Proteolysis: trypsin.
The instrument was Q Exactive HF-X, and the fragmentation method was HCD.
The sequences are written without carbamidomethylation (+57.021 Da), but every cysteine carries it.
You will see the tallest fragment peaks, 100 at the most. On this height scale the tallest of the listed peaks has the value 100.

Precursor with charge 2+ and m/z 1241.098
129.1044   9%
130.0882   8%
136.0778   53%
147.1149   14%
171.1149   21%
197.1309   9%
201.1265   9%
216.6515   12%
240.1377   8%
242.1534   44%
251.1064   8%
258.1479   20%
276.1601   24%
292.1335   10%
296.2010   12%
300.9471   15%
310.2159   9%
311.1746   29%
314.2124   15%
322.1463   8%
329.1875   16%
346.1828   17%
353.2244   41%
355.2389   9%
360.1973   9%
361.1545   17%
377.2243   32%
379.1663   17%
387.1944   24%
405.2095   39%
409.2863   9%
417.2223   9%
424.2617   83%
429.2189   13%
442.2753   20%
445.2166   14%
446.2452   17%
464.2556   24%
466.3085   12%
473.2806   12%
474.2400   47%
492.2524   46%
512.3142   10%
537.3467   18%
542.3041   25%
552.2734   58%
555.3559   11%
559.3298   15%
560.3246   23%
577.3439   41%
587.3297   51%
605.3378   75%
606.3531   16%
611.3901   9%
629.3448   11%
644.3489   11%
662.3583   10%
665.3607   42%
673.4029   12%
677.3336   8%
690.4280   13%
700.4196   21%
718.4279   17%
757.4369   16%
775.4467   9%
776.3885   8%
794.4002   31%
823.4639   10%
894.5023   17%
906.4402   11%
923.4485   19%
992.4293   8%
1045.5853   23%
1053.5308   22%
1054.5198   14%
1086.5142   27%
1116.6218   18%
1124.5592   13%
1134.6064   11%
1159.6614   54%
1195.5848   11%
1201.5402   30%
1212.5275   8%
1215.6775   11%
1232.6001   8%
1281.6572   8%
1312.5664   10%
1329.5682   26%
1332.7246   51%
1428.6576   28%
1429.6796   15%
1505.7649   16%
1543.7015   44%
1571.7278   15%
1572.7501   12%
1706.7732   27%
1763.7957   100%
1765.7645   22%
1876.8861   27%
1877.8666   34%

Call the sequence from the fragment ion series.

A precursor at m/z 1241.098 with charge 2+ means a neutral mass of 2480.181 Da.

The y ions, taken from the C-terminus, build up from water plus a proton (19.018):
y1 147.1149: +128.0971 = K
y2 276.1601: +129.0452 = E
y4 552.2734: +276.1133 = tentatively E + F, order unknown
y5 665.3607: +113.0873 = L/I
y6 794.4002: +129.0395 = E
y7 923.4485: +129.0483 = E
y8 1086.5142: +163.0657 = Y
y9 1201.5402: +115.0260 = D
y? 1543.7015: +342.1613 = tentatively R + W, order unknown
y? 1706.7732: +163.0717 = Y
y? 1763.7957: +57.0225 = G
y? 1876.8861: +113.0904 = L/I
Mass difference, last y ion to MH+: 604.30 = residues not identified by this step

b series, read from the N-terminus, beginning at a proton (1.007):
b2 171.1149: +170.1076 = tentatively A + V, or G + L/I, order unknown
b3 242.1534: +71.0385 = A
b5 492.2524: +250.0990 = tentatively S + Y, order unknown
b6 605.3378: +113.0854 = L/I
b7 718.4279: +113.0901 = L/I
b8 775.4467: +57.0188 = G
b10 1053.5308: +278.0841 = tentatively D + Y, or M + M(+15.99), order unknown

b 1053.5308 plus y 1543.7015 differs from the neutral mass plus two protons by 115.04 = D
b 1053.5308 plus y 1201.5402 differs from the neutral mass plus two protons by 227.12 = tentatively A + R, or L/I + N, or Q + V, order unknown

Combined: [170.1076 Da]A[250.0990 Da]LLGYD[227.12 Da]DYEEL[276.1133 Da]EK. These steps give only the mass of each gap. Read L as L or I.

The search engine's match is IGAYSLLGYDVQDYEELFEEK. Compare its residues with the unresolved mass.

IG weighs 170.106, for the gap of 170.1076.
YS weighs 250.095, for the gap of 250.0990.
VQ weighs 227.127, for the gap of 227.12.
FE weighs 276.111, for the gap of 276.1133.
Calculated mass 2480.164 Da; observed 2480.181 Da.

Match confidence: 0.85
Fragment annotation: 147.1149 y1; 276.1601 y2; 552.2734 y4; 665.3607 y5; 794.4002 y6; 923.4485 y7; 1086.5142 y8; 1201.5402 y9; 1543.7015 y12; 1706.7732 y13; 1763.7957 y14; 1876.8861 y15; 171.1149 b2; 242.1534 b3; 492.2524 b5; 605.3378 b6; 718.4279 b7; 775.4467 b8; 1053.5308 b10; 129.1044 y1-H2O; 130.0882 y1-NH3; 258.1479 y2-H2O; 387.1944 y3-H2O; 776.3885 y6-H2O; 1312.5664 y10-NH3; 474.2400 b5-H2O; 587.3297 b6-H2O; 700.4196 b7-H2O; 757.4369 b8-H2O; 1134.6064 b11-H2O; 464.2556 a5; 577.3439 a6; 690.4280 a7; 1232.6001 prec-NH3²⁺; 201.1265 internal SL; 251.1064 internal YS; 292.1335 internal GAY; 296.2010 internal SLL-H2O; 314.2124 internal SLL; 322.1463 internal AYS; 379.1663 internal GAYS; 136.0778 imm(Y)